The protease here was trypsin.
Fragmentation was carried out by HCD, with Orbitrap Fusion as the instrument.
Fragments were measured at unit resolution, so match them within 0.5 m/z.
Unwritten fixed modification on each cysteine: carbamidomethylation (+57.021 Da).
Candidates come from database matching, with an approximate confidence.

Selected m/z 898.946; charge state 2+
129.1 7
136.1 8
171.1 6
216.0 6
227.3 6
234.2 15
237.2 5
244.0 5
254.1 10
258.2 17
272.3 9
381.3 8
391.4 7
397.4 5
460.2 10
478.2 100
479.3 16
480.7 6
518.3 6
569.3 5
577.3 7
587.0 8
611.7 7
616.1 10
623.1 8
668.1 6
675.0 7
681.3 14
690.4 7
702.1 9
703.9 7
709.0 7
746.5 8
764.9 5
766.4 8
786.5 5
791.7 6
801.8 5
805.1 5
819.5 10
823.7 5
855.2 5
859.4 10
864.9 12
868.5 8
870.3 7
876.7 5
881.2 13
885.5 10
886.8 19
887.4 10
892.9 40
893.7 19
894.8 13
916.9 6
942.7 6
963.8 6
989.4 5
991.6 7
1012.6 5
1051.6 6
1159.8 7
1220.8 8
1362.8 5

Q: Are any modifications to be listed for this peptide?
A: No, there is none to report.

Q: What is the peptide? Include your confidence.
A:
* VATYGADQDWLVPFSK (0.99)

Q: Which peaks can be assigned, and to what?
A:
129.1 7 y1-H2O+
136.1 8 immonium Y
171.1 6 b2+
216.0 6 n/a
227.3 6 n/a
234.2 15 y2+
237.2 5 n/a
244.0 5 n/a
254.1 10 b3-H2O+
258.2 17 n/a
272.3 9 b3+
381.3 8 y3+
391.4 7 n/a
397.4 5 n/a
460.2 10 n/a
478.2 100 y4+
479.3 16 y4+ isotope
480.7 6 n/a
518.3 6 n/a
569.3 5 n/a
577.3 7 y5+
587.0 8 n/a
611.7 7 n/a
616.1 10 n/a
623.1 8 n/a
668.1 6 n/a
675.0 7 n/a
681.3 14 n/a
690.4 7 y6+
702.1 9 n/a
703.9 7 n/a
709.0 7 n/a
746.5 8 n/a
764.9 5 n/a
766.4 8 n/a
786.5 5 n/a
791.7 6 n/a
801.8 5 n/a
805.1 5 n/a
819.5 10 n/a
823.7 5 n/a
855.2 5 n/a
859.4 10 y7-NH3+
864.9 12 n/a
868.5 8 n/a
870.3 7 n/a
876.7 5 y7+
881.2 13 n/a
885.5 10 n/a
886.8 19 n/a
887.4 10 n/a
892.9 40 n/a
893.7 19 n/a
894.8 13 n/a
916.9 6 n/a
942.7 6 n/a
963.8 6 n/a
989.4 5 n/a
991.6 7 y8+
1012.6 5 n/a
1051.6 6 n/a
1159.8 7 n/a
1220.8 8 b11+
1362.8 5 y12+

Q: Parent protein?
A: 2-hydroxychromene-2-carboxylate isomerase (BK022_16255, A0A1S1P406), residues 99 to 114; it is shared, with other genes numbering 1.

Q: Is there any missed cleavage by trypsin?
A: None present.

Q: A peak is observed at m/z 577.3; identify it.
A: It is y5+ at m/z 577.3: the last 5 residues (VPFSK), charge 1+.

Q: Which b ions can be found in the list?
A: b2, b3 and b11.